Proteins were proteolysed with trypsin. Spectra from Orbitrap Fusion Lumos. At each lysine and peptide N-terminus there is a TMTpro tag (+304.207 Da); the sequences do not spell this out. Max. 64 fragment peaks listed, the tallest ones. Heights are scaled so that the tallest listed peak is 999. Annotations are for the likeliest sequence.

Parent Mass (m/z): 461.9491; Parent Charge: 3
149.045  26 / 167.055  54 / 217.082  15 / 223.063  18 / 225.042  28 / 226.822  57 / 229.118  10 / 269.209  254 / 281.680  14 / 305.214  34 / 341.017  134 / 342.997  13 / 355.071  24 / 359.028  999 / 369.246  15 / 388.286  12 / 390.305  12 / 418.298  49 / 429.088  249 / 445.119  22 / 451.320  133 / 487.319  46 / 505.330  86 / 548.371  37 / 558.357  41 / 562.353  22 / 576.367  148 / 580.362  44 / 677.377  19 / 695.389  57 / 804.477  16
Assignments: y_1 451.320, y_2 580.362, y_3 695.389, b_1 418.298, b_2 505.330, b_3 576.367, b_5 804.477, y_2-H2O 562.353, y_2-H2O^2+ 281.680, y_3-H2O 677.377, b_2-H2O 487.319, b_3-H2O 558.357, a_1 390.305, a_3 548.371, tag ion 305.214
What it could be:
* ISALDEK (confidence 99%)
PTMs: only the fixed ones; Mass error: -0.8 ppm; Backbone bonds with an ion: 6 of 6; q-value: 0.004